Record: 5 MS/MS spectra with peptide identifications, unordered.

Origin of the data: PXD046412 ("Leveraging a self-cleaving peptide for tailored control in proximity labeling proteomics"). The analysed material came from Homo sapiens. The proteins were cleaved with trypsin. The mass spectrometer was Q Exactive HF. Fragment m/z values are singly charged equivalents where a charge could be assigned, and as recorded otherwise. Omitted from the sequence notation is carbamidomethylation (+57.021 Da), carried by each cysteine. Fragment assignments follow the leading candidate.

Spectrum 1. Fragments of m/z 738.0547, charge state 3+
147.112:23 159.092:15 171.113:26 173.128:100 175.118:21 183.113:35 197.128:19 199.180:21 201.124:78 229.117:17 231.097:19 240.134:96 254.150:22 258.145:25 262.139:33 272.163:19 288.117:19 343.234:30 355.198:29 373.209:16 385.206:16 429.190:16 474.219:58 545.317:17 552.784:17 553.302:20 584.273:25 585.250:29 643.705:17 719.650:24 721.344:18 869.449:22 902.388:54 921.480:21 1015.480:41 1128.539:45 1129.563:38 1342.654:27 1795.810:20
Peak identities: 147.112 y1 +K, 262.139 y2 +D, 474.219 y4 +PD, 902.388 y7 +YHQ, 1015.480 y8 +L, 1342.654 y11 +DVI, 921.480 y16^2, 201.124 b2 +VT, 258.145 b3 +G, 584.273 y5-H2O, 585.250 y5-NH3, 183.113 b2-H2O, 240.134 b3-H2O, 173.128 a2, 171.113 internal GL, 231.097 internal TE, 288.117 internal TEG, 373.209 internal TGLT, 385.206 internal GLVD
Call: VTGLTEGLVDVILYHQPDDK 0.90
Taxon: Homo sapiens

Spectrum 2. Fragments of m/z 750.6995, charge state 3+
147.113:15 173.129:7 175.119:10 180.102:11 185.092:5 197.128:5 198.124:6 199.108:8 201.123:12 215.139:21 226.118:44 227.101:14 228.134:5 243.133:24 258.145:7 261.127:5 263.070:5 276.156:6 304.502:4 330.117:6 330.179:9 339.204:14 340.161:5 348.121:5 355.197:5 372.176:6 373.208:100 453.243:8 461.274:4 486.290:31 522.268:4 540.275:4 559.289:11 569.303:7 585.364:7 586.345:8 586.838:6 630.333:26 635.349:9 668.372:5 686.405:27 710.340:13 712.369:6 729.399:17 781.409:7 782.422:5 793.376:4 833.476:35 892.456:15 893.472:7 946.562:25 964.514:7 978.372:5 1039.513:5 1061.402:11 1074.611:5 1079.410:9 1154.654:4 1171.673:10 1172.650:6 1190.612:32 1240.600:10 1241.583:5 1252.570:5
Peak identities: 147.113 y1 +K, 276.156 y2 +E, 373.208 y3 +P, 486.290 y4 +L, 585.364 y5 +V, 686.405 y6 +T, 833.476 y7 +F, 946.562 y8 +L, 1074.611 y9 +Q, 1171.673 y10 +P, 586.345 y10^2, 243.133 b2 +IE, 372.176 b3 +E, 978.372 b9, 1079.410 b10 +T, 258.145 y2-H2O, 355.197 y3-H2O, 1154.654 y10-NH3, 1061.402 b10-H2O, 215.139 a2, 173.129 internal TV-CO, 198.124 internal PQ-CO, 199.108 internal TP, 201.123 internal TV, 226.118 internal PQ, 227.101 internal PE, 263.070 internal M(+15.99)D, 339.204 internal PQL, 348.121 internal EAM(+15.99), 461.274 internal LFTV
Call: IEEAM(+15.99)DGSETPQLFTVLPEK 0.99
Taxon: Homo sapiens

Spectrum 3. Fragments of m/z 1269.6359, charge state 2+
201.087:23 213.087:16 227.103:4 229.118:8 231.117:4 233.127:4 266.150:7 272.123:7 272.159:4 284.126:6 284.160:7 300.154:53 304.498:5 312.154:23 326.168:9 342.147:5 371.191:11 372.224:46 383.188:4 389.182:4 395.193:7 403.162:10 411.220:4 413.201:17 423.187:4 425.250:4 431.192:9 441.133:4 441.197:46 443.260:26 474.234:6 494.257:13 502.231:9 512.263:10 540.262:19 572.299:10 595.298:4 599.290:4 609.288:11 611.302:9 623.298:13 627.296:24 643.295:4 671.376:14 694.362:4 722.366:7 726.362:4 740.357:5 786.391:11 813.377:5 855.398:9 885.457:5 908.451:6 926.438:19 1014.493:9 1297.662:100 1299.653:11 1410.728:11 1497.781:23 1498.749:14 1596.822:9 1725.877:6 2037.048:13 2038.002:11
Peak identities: 372.224 y4, 443.260 y5 +A, 572.299 y6 +E, 671.376 y7 +V, 786.391 y8 +D, 885.457 y9 +V, 1014.493 y10 +E, 1297.662 y13 +PSV, 1410.728 y14 +L, 1497.781 y15 +S, 1596.822 y16 +V, 1725.877 y17 +E, 2037.048 y20 +PDV, 201.087 b2 +AE, 300.154 b3 +V, 431.192 b4 +M, 502.231 b5 +A, 599.290 b6 +P, 813.377 b8 +DV, 272.159 a3, 474.234 a5, 213.087 internal PD, 229.118 internal EV, 231.117 internal VM, 266.150 internal PSV-H2O, 284.160 internal PSV, 312.154 internal PDV, 383.188 internal APDV, 413.201 internal PSVE, 441.197 internal PDVE, 540.262 internal PDVEV, 627.296 internal PDVEVS
Call: AEVMAPDVEVSLPSVEVDVEAPGAK 0.99
Taxon: Homo sapiens

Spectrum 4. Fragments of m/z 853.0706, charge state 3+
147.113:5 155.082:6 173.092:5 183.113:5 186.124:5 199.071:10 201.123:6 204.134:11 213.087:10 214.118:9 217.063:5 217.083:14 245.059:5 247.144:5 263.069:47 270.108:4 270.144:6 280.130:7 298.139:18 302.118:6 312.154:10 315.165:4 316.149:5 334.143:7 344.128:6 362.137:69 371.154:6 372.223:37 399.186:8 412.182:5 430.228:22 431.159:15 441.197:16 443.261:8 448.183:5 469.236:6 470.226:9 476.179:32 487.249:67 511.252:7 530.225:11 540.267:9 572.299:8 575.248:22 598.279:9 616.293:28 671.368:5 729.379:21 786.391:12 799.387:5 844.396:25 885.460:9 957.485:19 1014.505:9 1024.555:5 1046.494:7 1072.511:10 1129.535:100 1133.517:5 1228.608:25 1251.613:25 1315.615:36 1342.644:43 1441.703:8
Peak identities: 147.113 y1 +K, 372.223 y4 +PGA, 443.261 y5 +A, 572.299 y6 +E, 671.368 y7 +V, 786.391 y8 +D, 885.460 y9 +V, 1014.505 y10 +E, 1315.615 y13 +PGM(+15.99), 217.083 b2 +TD, 316.149 b3 +V, 799.387 b8, 201.123 y2-NH3, 1251.613 y13-CH4SO, 199.071 b2-H2O, 298.139 b3-H2O, 399.186 b4-H2O, 470.226 b5-H2O, 270.144 internal TAP, 302.118 internal PGM(+15.99), 312.154 internal PDV, 315.165 internal VSQ, 431.159 internal PGM(+15.99)E, 441.197 internal PDVE, 530.225 internal PGM(+15.99)EV, 540.267 internal PDVEV
Call: TDVTAPDVEVSQPGM(+15.99)EVDVEAPGAK 0.98
Taxon: Homo sapiens

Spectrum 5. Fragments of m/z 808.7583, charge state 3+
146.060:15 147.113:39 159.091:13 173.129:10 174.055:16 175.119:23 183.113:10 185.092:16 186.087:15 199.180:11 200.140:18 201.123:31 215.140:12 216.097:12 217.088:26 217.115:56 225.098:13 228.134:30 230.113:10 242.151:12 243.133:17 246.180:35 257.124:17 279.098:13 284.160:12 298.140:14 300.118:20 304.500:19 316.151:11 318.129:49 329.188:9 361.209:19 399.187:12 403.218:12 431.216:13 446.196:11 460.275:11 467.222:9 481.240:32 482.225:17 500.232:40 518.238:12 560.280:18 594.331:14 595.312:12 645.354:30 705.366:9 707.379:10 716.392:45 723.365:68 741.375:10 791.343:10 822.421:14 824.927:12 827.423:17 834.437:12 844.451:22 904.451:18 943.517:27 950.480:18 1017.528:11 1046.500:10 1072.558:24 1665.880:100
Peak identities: 147.113 y1 +K, 246.180 y2 +V, 361.209 y3 +D, 460.275 y4 +V, 645.354 y6 +GQ, 716.392 y7 +A, 844.451 y8 +Q, 943.517 y9 +V, 1072.558 y10 +E, 1665.880 y16, 318.129 b3 +TTD, 431.216 b4 +I, 827.423 y8-NH3, 824.927 y16-NH3^2, 185.092 b2-H2O, 300.118 b3-H2O, 500.232 b5-H2O, 741.375 b7-H2O, 403.218 a4, 173.129 internal IS-CO, 183.113 internal IS-H2O, 186.087 internal GQ, 200.140 internal VQ-CO, 201.123 internal IS, 215.140 internal LE-CO, 228.134 internal VQ, 242.151 internal IQ, 243.133 internal LE, 257.124 internal QAG, 298.140 internal DIS-H2O, 316.151 internal DIS, 481.240 internal PPSAQ
Call: TTDISIQPPSAQLEVQAGQVDVK 0.99
Taxon: Homo sapiens